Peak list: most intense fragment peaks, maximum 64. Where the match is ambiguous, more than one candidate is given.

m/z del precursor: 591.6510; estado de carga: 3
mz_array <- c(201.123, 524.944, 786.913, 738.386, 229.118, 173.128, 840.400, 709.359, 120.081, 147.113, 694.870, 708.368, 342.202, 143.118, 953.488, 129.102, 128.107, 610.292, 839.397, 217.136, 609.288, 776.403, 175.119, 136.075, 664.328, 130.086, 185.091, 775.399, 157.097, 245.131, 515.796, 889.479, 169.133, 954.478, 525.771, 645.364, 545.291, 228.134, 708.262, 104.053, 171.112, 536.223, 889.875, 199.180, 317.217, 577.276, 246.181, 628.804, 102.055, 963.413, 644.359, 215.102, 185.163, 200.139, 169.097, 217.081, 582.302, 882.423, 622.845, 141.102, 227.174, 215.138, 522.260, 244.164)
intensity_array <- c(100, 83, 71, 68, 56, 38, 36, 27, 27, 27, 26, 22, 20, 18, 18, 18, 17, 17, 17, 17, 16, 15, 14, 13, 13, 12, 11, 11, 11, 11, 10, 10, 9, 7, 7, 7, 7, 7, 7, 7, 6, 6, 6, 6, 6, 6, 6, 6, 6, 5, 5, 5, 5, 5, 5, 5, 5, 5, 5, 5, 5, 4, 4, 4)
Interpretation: VTPSGSVDVSRLEEAVK - high
Modified residues: none
Formula: C75H129N21O28
Calculated mass: 1771.9316 Da
Precursor error: -0.2 ppm
Backbone bonds with an ion: 8 of 16
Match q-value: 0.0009
Assigned peaks: 102.06 -> imm(E), 129.10 -> y1-H2O, 130.09 -> y1-NH3, 147.11 -> y1, 173.13 -> a2, 201.12 -> b2, 246.18 -> y2, 317.22 -> y3, 515.80 -> y9^2+, 524.94 -> y15^3+, 622.85 -> y11^2+, 694.87 -> y13^2+, 738.39 -> y14^2+, 786.91 -> y15^2+

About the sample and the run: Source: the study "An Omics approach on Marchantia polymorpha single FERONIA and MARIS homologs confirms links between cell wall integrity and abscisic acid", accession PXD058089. Organism: Marchantia polymorpha. Sample details: run type: fraction series; material: thallus with rhizoids; pooled conditions: Tak-1, Tak-2, Mpfer-1, Mpmri-1; extract: strong cation exchange fractionation; fraction: SCX fraction 6. Enzyme: trypsin. Run on Q Exactive Plus, fragmented with HCD.